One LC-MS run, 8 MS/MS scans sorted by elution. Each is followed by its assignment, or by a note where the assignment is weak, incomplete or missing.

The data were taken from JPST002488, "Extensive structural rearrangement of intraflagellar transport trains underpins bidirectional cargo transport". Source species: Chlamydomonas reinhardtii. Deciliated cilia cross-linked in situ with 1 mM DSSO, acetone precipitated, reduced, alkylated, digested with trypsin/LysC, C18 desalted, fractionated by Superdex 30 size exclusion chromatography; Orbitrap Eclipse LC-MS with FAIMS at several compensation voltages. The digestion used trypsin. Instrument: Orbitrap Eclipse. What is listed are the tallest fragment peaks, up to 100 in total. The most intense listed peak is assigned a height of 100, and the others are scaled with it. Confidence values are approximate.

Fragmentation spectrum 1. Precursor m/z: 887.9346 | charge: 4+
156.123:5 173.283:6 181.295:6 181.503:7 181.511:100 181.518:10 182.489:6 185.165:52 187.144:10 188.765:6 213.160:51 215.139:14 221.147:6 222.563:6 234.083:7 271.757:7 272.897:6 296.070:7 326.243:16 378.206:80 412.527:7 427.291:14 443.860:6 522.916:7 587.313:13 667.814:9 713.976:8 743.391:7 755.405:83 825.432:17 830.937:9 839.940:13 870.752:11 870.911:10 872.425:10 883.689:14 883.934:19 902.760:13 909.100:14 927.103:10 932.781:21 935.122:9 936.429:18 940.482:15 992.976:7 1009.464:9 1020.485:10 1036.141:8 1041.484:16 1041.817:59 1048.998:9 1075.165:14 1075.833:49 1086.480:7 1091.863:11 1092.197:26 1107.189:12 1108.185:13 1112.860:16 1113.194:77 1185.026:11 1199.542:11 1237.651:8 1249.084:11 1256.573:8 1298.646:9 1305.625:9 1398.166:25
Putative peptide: LVITPLTDRC(cam)YMTLMSAM(ox)HMNLGGAPAGPAGTGK
Conf.: possible
Lower-ranked matches: LVITPLTDRC(cam)YMTLMSAMHM(ox)NLGGAPAGPAGTGK, unlikely; LVITPLTDRC(cam)YMTLM(ox)SAMHMNLGGAPAGPAGTGK, unlikely
Interpreted peaks under the best match:
185.165,a2
213.160,b2
326.243,b3
378.206,y9(2+)
427.291,b4
587.313,y7
755.405,y9
870.911,y19(2+)
936.429,y20(2+)
940.482,y12
992.976,y21(2+)
1041.484,y30(3+)
1048.998,b18-NH3(2+)
1075.165,y31(3+)
1112.860,y32(3+)
1298.646,y15

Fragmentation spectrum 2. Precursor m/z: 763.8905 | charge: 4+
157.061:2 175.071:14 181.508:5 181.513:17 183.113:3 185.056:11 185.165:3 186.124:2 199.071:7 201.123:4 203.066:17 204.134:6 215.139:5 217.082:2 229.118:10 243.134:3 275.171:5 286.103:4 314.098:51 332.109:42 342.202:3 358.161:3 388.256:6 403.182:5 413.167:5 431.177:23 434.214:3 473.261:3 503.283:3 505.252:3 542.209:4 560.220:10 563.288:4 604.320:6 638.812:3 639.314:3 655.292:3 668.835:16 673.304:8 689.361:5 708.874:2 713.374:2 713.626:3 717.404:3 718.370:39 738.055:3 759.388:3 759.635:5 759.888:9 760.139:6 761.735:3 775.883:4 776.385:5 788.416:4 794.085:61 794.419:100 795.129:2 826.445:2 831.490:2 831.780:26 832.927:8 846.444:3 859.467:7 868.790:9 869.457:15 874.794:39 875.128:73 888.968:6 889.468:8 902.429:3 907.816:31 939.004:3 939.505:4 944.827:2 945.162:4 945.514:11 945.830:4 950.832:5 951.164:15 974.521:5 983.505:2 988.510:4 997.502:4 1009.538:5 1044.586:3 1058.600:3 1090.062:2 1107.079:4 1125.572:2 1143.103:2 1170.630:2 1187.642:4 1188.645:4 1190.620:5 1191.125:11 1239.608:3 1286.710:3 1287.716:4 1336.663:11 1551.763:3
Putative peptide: DSEVELPAGHAAVIIDVPNHEAVWDLAGK
Conf.: confident
Lower-ranked matches: n/a
Interpreted peaks:
175.071,a2
185.056,b2-H2O
186.124,y2-H2O
199.071,internal SE-H2O
201.123,internal EV-CO
203.066,b2
204.134,y2
215.139,internal EL-CO
217.082,internal SE
229.118,internal EV
243.134,internal EL
275.171,y3
314.098,b3-H2O
332.109,b3
342.202,internal VEL
358.161,internal EVE
388.256,y4
403.182,a4
413.167,b4-H2O
431.177,b4
434.214,internal PAGHA
503.283,y5
505.252,internal PAGHAA
542.209,b5-H2O
560.220,b5
563.288,y10(2+)
638.812,b13(2+)
639.314,b13(2+)+i
655.292,b6-H2O
668.835,y12(2+)
673.304,b6
689.361,y6
713.374,y27(4+)
713.626,y27(4+)+i
718.370,y13(2+)
738.055,y21(3+)
759.388,parent-H2O(4+)
759.635,parent-NH3(4+)
759.888,parent-NH3(4+)+i
760.139,parent-NH3(4+)+2i
761.735,y22(3+)
775.883,y14(2+)
776.385,y14(2+)+i
794.085,y23(3+)
794.419,y23(3+)+i
831.780,y24(3+)
859.467,y8
874.794,y25(3+)
875.128,y25(3+)+i
888.968,y16(2+)
889.468,y16(2+)+i
907.816,y26(3+)
950.832,y27(3+)
951.164,y27(3+)+i
988.510,y9
1009.538,y19(2+)
1125.572,y10
1190.620,y23(2+)
1191.125,y23(2+)+i
1239.608,y11
1336.663,y12

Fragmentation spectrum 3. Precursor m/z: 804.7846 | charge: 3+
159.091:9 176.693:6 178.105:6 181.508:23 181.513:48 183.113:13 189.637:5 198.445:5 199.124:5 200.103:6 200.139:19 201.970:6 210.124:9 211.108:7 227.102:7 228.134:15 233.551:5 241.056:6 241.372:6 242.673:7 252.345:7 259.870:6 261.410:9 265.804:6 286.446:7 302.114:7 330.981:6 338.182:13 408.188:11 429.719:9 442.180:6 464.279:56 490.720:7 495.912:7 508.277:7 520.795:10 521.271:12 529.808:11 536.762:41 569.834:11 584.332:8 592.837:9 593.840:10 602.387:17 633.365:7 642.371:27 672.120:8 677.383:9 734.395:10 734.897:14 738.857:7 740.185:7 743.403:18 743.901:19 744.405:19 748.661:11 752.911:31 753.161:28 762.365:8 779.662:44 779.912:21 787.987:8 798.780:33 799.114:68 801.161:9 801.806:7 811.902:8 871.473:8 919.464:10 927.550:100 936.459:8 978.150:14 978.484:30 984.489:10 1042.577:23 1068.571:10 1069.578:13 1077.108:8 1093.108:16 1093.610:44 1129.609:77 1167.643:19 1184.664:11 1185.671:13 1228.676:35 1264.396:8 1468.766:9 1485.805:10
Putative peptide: QVLTTKLDWVVSDPEVSLLAAK
Conf.: probable
Lower-ranked matches: n/a
Interpreted peaks:
159.091,imm W
200.139,a2
210.124,b2-H2O
211.108,b2-NH3
227.102,internal PE
228.134,b2
302.114,internal DW
464.279,y9(2+)
592.837,b10(2+)
602.387,y6
633.365,b11-H2O(2+)
642.371,b11(2+)
734.395,b13-H2O(2+)
734.897,b13-H2O(2+)+i
743.403,b13(2+)
743.901,b13(2+)+i
744.405,b13(2+)+2i
798.780,parent-H2O(3+)
799.114,parent-NH3(3+)
871.473,y16(2+)
927.550,y9
1042.577,y10
1068.571,b9-NH3
1093.108,y20(2+)
1129.609,y11
1167.643,b10-NH3
1184.664,b10
1185.671,b10+i
1228.676,y12
1468.766,b13-NH3
1485.805,b13

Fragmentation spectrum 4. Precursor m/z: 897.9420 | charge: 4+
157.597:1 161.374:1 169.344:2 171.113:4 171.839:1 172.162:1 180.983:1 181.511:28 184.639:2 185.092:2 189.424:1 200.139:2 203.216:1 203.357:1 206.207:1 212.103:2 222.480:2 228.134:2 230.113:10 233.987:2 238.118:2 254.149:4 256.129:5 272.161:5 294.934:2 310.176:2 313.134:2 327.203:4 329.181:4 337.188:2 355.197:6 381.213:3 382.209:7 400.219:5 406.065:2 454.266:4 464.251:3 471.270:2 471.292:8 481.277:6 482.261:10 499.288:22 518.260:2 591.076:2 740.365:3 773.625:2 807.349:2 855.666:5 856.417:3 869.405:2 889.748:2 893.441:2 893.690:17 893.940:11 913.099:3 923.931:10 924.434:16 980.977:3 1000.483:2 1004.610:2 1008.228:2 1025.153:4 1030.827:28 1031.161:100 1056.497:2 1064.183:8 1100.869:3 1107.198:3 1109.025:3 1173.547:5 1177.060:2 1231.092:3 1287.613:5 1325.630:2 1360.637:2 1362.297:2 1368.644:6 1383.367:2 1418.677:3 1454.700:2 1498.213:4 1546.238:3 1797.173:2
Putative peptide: GLTQVPSAVYNLEEQLPGHDAKWWEVAEMYK
Conf.: probable
Lower-ranked matches: n/a
Interpreted peaks:
171.113,b2
238.118,internal PSA-H2O
254.149,b3-H2O
256.129,internal PSA
272.161,b3
310.176,y2
329.181,internal TQV
355.197,internal VPSA
382.209,b4-H2O
400.219,b4
471.292,a5
481.277,b5-H2O
482.261,b5-NH3
499.288,b5
518.260,internal PSAVY
740.365,y6
869.405,y7
893.441,parent-H2O(4+)
893.690,parent-NH3(4+)
893.940,parent-NH3(4+)+i
923.931,y15(2+)
924.434,y15(2+)+i
1030.827,y26(3+)
1031.161,y26(3+)+i
1109.025,y18(2+)
1173.547,y19(2+)
1368.644,y22(2+)

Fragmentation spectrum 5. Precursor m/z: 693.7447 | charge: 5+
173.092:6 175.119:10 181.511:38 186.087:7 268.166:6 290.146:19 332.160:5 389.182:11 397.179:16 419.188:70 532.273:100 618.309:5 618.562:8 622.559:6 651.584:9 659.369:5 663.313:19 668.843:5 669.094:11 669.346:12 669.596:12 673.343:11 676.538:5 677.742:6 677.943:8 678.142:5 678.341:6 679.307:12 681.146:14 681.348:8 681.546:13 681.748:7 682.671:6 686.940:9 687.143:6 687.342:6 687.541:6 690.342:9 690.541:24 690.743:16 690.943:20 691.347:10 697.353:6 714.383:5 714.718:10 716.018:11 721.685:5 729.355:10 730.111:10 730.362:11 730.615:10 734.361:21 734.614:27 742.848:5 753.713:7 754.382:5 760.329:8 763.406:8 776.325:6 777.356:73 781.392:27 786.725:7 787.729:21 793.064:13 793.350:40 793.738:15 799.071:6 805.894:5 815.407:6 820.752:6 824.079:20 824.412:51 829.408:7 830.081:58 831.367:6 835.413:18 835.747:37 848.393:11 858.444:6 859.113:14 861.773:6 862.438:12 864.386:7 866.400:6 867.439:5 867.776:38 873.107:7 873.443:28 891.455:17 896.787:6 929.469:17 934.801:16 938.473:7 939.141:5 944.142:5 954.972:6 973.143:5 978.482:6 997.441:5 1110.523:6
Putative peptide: ATLADHEQMLGGKDPLM(ox)VHTLTQLANMLEDR
Conf.: likely
Lower-ranked matches: ATLADHEQMLGGKDPLMVHTLTQLANM(ox)LEDR, unlikely
Interpreted peaks under the best match:
173.092,b2
175.119,y1
268.166,b3-H2O
290.146,y2
332.160,y5(2+)
389.182,y6(2+)
419.188,y3
532.273,y4
663.313,y5
690.342,parent-NH3(5+)
690.541,parent-NH3(5+)+i
690.743,parent-NH3(5+)+2i
690.943,parent-NH3(5+)+3i
760.329,y6-NH3
777.356,y6
831.367,y7-NH3
835.413,b23(3+)
835.747,b23(3+)+i
848.393,y7
866.400,b8
873.107,b24(3+)
896.787,b25(3+)
934.801,b26(3+)
978.482,b27(3+)
997.441,b9
1110.523,b10

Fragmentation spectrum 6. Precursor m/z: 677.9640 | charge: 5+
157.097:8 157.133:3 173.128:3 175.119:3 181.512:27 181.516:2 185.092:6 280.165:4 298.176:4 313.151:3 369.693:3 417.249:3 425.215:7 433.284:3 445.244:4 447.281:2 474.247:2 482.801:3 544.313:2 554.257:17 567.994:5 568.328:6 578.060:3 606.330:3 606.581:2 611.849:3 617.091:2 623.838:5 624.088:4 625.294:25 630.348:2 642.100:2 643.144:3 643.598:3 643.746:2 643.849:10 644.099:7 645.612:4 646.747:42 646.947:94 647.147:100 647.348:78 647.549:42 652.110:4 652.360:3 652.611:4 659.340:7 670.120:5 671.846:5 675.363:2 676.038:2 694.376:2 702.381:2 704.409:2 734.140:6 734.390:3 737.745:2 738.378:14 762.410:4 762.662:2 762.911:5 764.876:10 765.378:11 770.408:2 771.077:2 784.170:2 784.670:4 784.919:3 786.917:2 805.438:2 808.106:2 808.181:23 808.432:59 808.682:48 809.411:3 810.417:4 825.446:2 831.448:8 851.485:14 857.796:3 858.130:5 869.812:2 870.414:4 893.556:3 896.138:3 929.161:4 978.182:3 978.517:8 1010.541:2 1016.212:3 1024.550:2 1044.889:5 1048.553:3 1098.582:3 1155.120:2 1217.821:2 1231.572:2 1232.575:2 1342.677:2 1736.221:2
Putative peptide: GVPSLFVDMRPLADADPAKRDVLLALAESYR
Conf.: probable
Lower-ranked matches: n/a
Interpreted peaks:
157.097,b2
175.119,y1
313.151,y5(2+)
369.693,y6(2+)
425.215,y3
554.257,y4
567.994,y15(3+)
568.328,y15(3+)+i
606.330,y16(3+)
625.294,y5
646.747,y29(5+)
646.947,y29(5+)+i
647.147,y29(5+)+2i
647.348,y29(5+)+3i
738.378,y6
809.411,y7
851.485,y15(2+)
857.796,y23(3+)
858.130,y23(3+)+i
896.138,y24(3+)
929.161,y25(3+)
978.182,y26(3+)
978.517,y26(3+)+i
1044.889,y28(3+)

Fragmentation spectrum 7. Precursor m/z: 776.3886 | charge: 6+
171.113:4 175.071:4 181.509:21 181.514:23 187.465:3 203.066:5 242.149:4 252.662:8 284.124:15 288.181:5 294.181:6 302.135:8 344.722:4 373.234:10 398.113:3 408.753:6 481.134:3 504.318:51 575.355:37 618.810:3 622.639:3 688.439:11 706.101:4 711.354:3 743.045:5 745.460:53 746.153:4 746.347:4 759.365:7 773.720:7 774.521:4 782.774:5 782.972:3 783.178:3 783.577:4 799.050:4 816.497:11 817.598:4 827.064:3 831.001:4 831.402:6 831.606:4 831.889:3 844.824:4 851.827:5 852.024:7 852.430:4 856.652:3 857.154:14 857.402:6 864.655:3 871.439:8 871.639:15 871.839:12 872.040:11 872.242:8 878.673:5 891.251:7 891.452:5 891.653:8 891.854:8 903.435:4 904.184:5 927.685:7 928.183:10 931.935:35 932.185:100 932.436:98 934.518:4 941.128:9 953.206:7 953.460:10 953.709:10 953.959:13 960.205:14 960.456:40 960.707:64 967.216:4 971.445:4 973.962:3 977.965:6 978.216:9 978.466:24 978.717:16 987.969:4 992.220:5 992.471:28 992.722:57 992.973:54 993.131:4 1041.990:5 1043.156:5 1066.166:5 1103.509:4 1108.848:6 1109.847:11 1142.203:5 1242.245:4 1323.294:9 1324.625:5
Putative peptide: DSVVEAFHYAEEHKAC(cam)YLPYRDMVLFHSTLDIAGLAPLFK
Conf.: probable
Lower-ranked matches: n/a
Interpreted peaks:
175.071,a2
203.066,b2
242.149,internal IAG
252.662,y4(2+)
284.124,b3-H2O
288.181,y5(2+)
294.181,y2
302.135,b3
344.722,y6(2+)
373.234,y7(2+)
408.753,y8(2+)
504.318,y4
575.355,y5
688.439,y6
745.460,y7
816.497,y8
857.402,b15(2+)
1103.509,b27(3+)
1242.245,b31(3+)

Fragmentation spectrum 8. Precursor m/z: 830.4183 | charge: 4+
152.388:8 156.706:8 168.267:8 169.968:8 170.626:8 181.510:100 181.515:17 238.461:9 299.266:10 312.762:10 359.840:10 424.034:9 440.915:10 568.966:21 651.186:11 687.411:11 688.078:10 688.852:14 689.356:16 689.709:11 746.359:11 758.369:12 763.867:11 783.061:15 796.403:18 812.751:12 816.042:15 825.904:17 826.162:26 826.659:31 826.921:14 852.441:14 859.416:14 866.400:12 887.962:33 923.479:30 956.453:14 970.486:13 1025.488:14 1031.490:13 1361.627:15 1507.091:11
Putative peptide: SENAEKVTLSADDLAALVDKGVHAAMEATFSK
Conf.: probable
Lower-ranked matches: n/a
Interpreted peaks:
688.852,y13(2+)
689.356,y13(2+)+i
746.359,y14(2+)
758.369,b7
763.867,b15-H2O(2+)
783.061,y23(3+)
826.162,parent-NH3(4+)
852.441,y16(2+)
859.416,b8
866.400,y8-H2O
887.962,y17(2+)
923.479,y18(2+)